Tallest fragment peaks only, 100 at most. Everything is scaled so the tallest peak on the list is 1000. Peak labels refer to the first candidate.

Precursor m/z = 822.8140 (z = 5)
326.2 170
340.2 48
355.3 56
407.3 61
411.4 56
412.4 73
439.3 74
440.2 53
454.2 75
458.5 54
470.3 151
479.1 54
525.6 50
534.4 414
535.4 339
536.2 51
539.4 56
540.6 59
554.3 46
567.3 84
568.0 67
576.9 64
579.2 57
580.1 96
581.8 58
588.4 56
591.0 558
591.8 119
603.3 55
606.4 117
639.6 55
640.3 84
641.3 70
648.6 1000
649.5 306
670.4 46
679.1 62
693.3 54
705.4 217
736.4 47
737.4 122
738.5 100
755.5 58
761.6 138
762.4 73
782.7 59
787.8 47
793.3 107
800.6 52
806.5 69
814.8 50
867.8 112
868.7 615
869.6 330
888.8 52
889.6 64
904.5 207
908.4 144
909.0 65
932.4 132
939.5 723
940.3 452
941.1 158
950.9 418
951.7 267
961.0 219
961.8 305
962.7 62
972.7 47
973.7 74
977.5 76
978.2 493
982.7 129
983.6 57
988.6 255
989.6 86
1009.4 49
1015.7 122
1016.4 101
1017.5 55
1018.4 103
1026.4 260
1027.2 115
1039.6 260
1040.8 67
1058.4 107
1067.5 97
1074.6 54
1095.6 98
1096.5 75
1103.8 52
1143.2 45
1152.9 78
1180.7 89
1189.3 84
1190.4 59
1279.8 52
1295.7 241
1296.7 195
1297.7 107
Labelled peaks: 868.7 y14++; 961.0 y16++; 1189.3 y20++; 793.3 y20+++; 407.3 b3; 606.4 b5; 737.4 b6; 939.5 b8; 470.3 b8++; 1067.5 b9; 534.4 b9++; 1180.7 b10; 591.0 b10++; 1295.7 b11; 648.6 b11++; 761.6 b13++; 982.7 b17++; 1095.6 b19++; 806.5 b7-H2O; 867.8 b15++ or b23+++
Peptide call: RHLQAMSDQLDPELVDDLLNAPQLTEHDLVDQERR
Posterior probability: 98%
Precursor mass error: +2.4 ppm | Backbone bonds with an ion: 12 of 34 | Order not fixed by the main ion series: R1-L3, Q4-A5, S7-D8, P12-E13, L14-V15, N20-A21, P22-R35

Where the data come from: Species: Cutibacterium granulosum DSM 20700. Cleavage enzyme: trypsin. Which instrument and fragmentation? Orbitrap Fusion Lumos and CID. Expect fragment mass errors of up to 0.5 m/z.